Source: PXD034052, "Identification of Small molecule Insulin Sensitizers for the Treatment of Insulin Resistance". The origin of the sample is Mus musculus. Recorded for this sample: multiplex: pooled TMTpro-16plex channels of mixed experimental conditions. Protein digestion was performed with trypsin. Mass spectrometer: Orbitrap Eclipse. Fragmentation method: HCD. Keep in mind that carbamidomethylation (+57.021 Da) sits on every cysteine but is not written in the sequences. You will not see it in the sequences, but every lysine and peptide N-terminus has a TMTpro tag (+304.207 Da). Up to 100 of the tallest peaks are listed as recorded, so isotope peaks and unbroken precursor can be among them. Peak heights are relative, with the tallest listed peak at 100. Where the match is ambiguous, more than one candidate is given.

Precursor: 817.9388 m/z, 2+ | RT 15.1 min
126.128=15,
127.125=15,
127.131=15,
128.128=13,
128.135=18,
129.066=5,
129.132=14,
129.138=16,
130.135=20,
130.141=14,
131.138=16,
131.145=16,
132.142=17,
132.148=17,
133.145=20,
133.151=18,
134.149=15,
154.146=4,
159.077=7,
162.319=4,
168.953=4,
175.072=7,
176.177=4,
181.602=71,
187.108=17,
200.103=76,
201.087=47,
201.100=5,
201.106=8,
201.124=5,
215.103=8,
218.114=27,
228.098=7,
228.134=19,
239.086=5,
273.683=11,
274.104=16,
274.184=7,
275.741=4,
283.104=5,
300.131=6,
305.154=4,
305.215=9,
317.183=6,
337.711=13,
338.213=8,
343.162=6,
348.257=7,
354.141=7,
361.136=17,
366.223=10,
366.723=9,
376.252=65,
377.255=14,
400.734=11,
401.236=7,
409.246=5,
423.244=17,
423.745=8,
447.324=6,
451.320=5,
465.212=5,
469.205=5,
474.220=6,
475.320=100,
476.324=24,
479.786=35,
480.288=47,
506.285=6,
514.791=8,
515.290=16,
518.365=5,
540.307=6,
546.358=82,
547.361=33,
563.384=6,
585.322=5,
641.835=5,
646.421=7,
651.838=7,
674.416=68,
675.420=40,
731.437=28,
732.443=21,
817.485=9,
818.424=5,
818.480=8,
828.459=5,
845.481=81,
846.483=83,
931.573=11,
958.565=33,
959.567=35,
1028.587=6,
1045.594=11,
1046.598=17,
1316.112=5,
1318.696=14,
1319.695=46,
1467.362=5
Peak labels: reporter = 126.128; reporter = 127.125; reporter = 127.131; reporter = 128.128; reporter = 128.135; reporter = 129.132; reporter = 129.138; reporter = 130.135; reporter = 130.141; reporter = 131.138; reporter = 131.145; reporter = 132.142; reporter = 132.148; reporter = 133.145; reporter = 133.151; reporter = 134.149; internal SA = 159.077; internal SS = 175.072; internal DV-28 = 187.108; y_2-18 = 200.103; y_2-17 = 201.087; y_2-18 13C = 201.106; internal LS = 201.124; internal DV = 215.103; y_2 = 218.114; internal NL = 228.134; internal SAD = 274.104; internal QGN = 300.131; cleaved tag = 305.215; y_3 = 317.183; internal DVQ = 343.162; a_1 = 348.257; internal SSAD = 361.136; b_1 = 376.252; b_1 13C = 377.255; a_2 = 447.324; b_2 = 475.320; b_2 13C = 476.324; a_3 = 518.365; b_3 = 546.358; b_3 13C = 547.361; a_4 = 646.421; b_4 = 674.416; b_4 13C = 675.420; b_5 = 731.437; b_5 13C = 732.443; a_6 = 817.485; b_6-17 = 828.459; b_6 = 845.481; b_6 13C = 846.483; b_7 = 958.565; b_7 13C = 959.567; b_8 = 1045.594; b_11 = 1318.696
Best candidate: AVAQGNLSSADVQA (confident, 99%)
Elemental formula: C62[13C]7H116N18[15N]2O25
Monoisotopic mass: 1633.8596 Da
Precursor error: +2.1 ppm
Backbone bonds with an ion: 10 of 13
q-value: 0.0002
Organism: Mus musculus
Precursor neutral mass: 1633.863 Da
Cleavage: one end was not made by the enzyme
Order not shown by the fragments: S9-D11, Q13-A14